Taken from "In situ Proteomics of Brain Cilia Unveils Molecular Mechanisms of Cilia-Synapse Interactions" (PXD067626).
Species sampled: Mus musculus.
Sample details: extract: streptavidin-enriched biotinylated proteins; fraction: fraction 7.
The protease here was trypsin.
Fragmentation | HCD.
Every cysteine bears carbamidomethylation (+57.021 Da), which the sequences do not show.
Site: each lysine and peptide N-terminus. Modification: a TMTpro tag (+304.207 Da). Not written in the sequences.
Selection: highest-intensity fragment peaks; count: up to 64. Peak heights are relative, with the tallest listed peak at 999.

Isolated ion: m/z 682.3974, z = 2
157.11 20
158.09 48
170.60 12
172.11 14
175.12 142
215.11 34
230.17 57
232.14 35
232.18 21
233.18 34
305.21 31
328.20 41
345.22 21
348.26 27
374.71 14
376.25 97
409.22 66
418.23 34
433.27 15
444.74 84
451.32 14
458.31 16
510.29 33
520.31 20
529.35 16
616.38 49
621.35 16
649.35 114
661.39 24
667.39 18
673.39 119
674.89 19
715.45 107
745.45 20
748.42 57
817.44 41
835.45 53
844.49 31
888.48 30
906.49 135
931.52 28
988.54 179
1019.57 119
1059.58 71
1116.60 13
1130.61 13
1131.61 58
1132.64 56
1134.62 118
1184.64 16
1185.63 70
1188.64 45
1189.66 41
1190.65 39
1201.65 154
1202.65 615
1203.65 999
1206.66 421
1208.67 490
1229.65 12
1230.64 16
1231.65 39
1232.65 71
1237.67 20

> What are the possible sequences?
1. AGSEVSALLGR	very strong

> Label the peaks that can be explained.
ion	m/z
y1	175.12
y2	232.14
y3	345.22
y4	458.31
y5	529.35
y6	616.38
y7	715.45
y8	844.49
y9	931.52
y10	988.54
b1	376.25
b2	433.27
b3	520.31
b4	649.35
b5	748.42
b6	835.45
b7	906.49
b8	1019.57
y1-H2O	157.11
y1-NH3	158.09
y2-NH3	215.11
y3-NH3	328.20
b6-H2O	817.44
b7-H2O	888.48
a1	348.26
a4	621.35
precursor-H2O(2+)	673.39
intact tag	305.21

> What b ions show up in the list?
b1, b2, b3, b4, b5, b6, b7 and b8.

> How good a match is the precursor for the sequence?
Calculated m/z 682.3969 implies an error of +0.8 ppm.